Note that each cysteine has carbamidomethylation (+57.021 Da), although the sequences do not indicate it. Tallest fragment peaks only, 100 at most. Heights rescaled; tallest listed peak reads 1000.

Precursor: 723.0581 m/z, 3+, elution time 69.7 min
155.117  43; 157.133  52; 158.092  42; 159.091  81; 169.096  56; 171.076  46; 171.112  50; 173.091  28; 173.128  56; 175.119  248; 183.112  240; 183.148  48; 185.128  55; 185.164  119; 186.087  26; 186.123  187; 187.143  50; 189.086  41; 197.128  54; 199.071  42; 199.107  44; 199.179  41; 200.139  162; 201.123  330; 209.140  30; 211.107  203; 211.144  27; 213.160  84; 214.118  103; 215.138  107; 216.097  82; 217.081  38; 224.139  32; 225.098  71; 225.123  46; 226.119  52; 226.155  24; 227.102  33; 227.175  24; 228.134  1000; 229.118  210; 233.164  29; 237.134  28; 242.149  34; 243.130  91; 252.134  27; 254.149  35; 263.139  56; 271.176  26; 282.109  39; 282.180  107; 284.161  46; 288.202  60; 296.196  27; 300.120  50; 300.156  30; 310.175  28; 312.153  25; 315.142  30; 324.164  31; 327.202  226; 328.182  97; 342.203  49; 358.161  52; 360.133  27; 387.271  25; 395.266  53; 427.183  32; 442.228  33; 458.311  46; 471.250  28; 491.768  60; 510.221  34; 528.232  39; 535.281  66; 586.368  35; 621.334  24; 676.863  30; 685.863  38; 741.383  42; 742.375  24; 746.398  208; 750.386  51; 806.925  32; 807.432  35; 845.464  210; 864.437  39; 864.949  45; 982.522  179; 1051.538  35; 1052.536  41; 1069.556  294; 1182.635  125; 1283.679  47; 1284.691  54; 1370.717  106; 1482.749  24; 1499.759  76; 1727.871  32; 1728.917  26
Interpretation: INVIDIESTLSHVCQAVLR (prob. 0.99)
Calculated mass: 2166.1467 Da
Mass error: +2.7 ppm
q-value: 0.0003
Residues the ladder does not order: I1-N2
Identified fragments:
b(2): 228.134
int(LS): 201.123
y(9): 1069.556
y(1): 175.119
int(LS-H2O): 183.112
b(3): 327.202
int(ID): 229.118
y(7): 845.464
y(6): 746.398
b(2)-NH3: 211.107
int(NV-CO): 186.123
y(8): 982.522
a(2): 200.139
y(10): 1182.635
int(VI-CO): 185.164
int(TL): 215.138
y(12): 1370.717
int(NV): 214.118
int(VI): 213.160
y(13): 1499.759
int(SH): 225.098
y(9)²⁺: 535.281
y(2): 288.202
y(8)²⁺: 491.768
int(LS-CO): 173.128
y(11) M+1: 1284.691
int(TL-H2O): 197.128
int(DIE): 358.161
y(13)²⁺: 750.386
int(TL-CO): 187.143
int(AV): 171.112
int(IDI): 342.203
y(11): 1283.679
int(ST-H2O): 171.076
y(4): 458.311
int(ES-H2O): 199.071
y(13)-H2O²⁺: 741.383
y(1)-NH3: 158.092
y(9)-NH3: 1052.536
int(ST): 189.086
y(15)²⁺: 864.437
y(12)²⁺: 685.863
int(ES): 217.081
y(14)²⁺ M+1: 807.432
y(5): 586.368
y(9)-H2O: 1051.538
int(NVID): 442.228
y(14)²⁺: 806.925
y(15): 1727.871
int(SHV): 324.164
int(HV-CO): 209.140
y(12)-H2O²⁺: 676.863
int(HV): 237.134
b(3)-NH3: 310.175
int(CQA): 360.133
y(2)-NH3: 271.176
y(3): 387.271

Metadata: Cleaved with trypsin. Spectra were acquired by HCD fragmentation.